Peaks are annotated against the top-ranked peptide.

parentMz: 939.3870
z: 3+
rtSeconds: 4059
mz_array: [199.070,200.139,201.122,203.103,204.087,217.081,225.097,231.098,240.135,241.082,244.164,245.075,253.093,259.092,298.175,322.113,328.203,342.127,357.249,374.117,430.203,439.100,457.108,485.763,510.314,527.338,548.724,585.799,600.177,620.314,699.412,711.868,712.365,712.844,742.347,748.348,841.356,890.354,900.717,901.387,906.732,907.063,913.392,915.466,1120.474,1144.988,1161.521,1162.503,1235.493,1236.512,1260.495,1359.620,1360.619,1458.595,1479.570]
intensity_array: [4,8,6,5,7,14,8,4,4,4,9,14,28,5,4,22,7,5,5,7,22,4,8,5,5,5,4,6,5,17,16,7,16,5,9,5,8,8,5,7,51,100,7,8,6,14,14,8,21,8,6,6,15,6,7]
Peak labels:
| m/z | ion |
|---|---|
| 328.203 | y5^2 |
| 430.203 | b4 |
| 485.763 | y7^2 |
| 510.314 | y4-NH3 |
| 527.338 | y4 |
| 585.799 | y9^2 |
| 620.314 | y10-H3PO4^2 |
| 742.347 | y12-H3PO4^2 |
| 906.732 | prec-H3PO4^3 |
| 907.063 | prec-H3PO4^3 M+1 |
| 1120.474 | b10 |
| 1144.988 | y19-H3PO4^2 |
| 1235.493 | b11 |
| 1479.570 | b13 |
Candidates:
* RSADC(+57.02)SVQTDDEDS(+79.97)AEWEQPVRR	strong
Formula: C109H171N36O48PS
Theoretical neutral mass: 2815.1505 Da
Precursor error: -4.0 ppm
Matched intensity: 45%
Cleavages seen: 8 of 22

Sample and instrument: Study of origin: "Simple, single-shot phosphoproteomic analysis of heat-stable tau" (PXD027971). The study's record names Macaca mulatta and Rattus norvegicus. The sample: material: dorsolateral prefrontal cortex; time: 7 years of age; age group: young; extract: heat-stable fraction, TiO2 phosphopeptide enrichment. Protease for the digest: trypsin. Which instrument? Q Exactive.